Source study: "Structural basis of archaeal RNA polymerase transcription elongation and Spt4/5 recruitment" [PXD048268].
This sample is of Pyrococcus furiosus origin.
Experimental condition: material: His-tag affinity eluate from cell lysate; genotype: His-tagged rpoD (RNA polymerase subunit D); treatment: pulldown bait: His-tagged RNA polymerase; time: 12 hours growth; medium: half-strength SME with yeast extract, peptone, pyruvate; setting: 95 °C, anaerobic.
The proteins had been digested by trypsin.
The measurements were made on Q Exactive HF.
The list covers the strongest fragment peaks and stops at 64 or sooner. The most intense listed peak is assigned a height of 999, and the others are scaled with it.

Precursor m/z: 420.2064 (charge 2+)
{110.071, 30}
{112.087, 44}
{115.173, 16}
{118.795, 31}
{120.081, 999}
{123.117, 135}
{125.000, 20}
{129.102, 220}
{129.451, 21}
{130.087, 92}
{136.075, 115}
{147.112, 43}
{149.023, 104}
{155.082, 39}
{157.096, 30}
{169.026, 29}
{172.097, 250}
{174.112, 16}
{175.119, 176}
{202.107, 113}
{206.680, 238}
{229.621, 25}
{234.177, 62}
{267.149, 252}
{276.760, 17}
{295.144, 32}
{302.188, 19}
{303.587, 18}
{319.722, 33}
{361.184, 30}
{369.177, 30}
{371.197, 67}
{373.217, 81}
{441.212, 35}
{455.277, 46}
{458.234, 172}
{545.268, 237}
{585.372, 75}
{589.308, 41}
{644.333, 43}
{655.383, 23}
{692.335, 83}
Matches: {"FFSPGER": 0.99}
Modifications: none; Formula: C39H54N10O11; Order not fixed by the main ion series: G5-E6
Fragment matches: 112.087 (immonium R-NH3), 120.081 (immonium F), 155.082 (int(PG)), 175.119 (y1+), 229.621 (y4++), 267.149 (a2+), 295.144 (b2+), 361.184 (y3+), 441.212 (y4-NH3+), 458.234 (y4+), 545.268 (y5+), 692.335 (y6+)